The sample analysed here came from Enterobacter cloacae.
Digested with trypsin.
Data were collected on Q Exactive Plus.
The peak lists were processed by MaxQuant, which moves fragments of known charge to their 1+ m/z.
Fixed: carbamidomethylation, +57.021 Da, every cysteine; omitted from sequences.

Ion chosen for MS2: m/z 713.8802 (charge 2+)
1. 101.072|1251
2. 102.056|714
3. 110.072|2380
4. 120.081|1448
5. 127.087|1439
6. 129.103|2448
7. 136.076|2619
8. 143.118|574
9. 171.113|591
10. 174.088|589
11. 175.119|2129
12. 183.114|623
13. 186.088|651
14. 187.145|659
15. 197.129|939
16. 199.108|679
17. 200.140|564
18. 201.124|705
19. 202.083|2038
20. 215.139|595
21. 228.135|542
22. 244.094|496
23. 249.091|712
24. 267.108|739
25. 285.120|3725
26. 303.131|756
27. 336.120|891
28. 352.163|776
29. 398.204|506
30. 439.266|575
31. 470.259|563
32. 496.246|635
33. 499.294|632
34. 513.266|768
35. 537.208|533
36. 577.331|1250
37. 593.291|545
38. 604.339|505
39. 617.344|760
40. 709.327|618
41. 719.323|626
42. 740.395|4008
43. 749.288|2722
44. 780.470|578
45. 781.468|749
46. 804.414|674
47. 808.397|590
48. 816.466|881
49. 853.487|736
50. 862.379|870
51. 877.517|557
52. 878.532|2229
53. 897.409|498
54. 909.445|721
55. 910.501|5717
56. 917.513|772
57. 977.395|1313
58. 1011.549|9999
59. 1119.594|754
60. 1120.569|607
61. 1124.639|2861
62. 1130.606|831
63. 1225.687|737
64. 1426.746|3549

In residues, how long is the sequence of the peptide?
Length: 13 residues.

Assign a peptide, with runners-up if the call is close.
- NSTITGIYSTTLR 0.99

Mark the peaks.
m/z 136.076: Y immonium
m/z 143.118: int GI-CO
m/z 171.113: int GI
m/z 174.088: a2
m/z 175.119: y1
m/z 187.145: int TI-CO
m/z 197.129: int TI-H2O
m/z 202.083: b2
m/z 215.139: int TI
m/z 285.120: b3-H2O
m/z 303.131: b3
m/z 398.204: b4-H2O
m/z 577.331: y5
m/z 604.339: y11-H2O++
m/z 740.395: y6
m/z 853.487: y7
m/z 910.501: y8
m/z 1011.549: y9
m/z 1124.639: y10
m/z 1225.687: y11

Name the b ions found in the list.
b2 and b3.

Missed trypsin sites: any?
No, none.